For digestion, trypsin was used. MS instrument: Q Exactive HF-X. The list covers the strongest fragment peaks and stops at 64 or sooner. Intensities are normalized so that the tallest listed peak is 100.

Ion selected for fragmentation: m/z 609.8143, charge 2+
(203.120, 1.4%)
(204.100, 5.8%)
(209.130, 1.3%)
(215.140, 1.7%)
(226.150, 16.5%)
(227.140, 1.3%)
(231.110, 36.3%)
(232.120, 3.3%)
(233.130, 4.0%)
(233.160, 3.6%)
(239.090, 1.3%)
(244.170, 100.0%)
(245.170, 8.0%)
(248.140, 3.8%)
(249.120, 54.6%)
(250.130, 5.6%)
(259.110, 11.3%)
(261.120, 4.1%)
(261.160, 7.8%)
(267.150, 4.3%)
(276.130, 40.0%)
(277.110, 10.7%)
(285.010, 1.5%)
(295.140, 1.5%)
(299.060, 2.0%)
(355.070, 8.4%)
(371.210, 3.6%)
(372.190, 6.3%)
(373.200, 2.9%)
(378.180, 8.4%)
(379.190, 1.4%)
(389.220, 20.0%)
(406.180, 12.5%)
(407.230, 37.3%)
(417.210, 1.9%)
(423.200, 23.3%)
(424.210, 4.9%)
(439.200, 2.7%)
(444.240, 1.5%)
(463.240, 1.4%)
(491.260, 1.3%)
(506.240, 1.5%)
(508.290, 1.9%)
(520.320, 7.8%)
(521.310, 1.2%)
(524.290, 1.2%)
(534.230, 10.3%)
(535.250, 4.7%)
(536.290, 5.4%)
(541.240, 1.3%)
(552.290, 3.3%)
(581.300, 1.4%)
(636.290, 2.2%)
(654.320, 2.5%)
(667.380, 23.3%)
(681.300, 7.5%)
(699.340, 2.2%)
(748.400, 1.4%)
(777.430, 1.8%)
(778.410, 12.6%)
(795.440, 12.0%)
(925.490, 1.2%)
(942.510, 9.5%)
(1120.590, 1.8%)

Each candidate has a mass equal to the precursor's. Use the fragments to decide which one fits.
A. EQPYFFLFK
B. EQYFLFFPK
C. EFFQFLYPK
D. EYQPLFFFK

C; EFFQFLYPK. Matches among the b and y ions: 0 for A, 1 for B, 6 for C and 0 for D.

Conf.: 0.99
Peak assignments: 227.14 y2-NH3; 244.17 y2; 249.12 a2; 259.11 b2-H2O; 261.16 internal FL; 389.22 y3-H2O; 406.18 b3-H2O; 407.23 y3; 463.24 y7-NH3(2+); 520.32 y4; 534.23 b4-H2O; 536.29 internal FQFL; 667.38 y5; 681.30 b5-H2O; 778.41 y6-NH3; 795.44 y6; 925.49 y7-NH3; 942.51 y7